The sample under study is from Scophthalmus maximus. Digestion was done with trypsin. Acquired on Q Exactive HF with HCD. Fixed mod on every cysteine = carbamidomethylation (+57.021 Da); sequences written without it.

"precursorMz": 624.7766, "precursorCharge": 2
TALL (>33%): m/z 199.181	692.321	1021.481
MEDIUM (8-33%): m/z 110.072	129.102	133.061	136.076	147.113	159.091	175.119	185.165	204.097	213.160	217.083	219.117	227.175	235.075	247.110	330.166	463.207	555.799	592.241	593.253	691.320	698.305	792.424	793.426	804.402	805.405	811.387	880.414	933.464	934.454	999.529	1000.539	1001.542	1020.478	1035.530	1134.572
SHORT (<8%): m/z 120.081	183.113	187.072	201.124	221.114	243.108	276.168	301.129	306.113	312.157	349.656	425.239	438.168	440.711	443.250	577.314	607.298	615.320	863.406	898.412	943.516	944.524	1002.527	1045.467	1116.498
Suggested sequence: HYGPGWLSM(+15.99)AN
Match confidence: very high, 99%
Formula: C56H77N15O16S | Intensity explained: 19% | Bond coverage: 6 of 10 | Measured neutral mass: 1247.539 Da
Annotated peaks:
ion	m/z
y1	133.061
y2	204.097
y4	438.168
b2	301.129
b6	698.305
b6++	349.656
b7	811.387
b8	898.412
b9	1045.467
b10	1116.498
y2-NH3	187.072
b8-H2O	880.414
b8-H2O++	440.711
H immonium	110.072
Y immonium	136.076
W immonium	159.091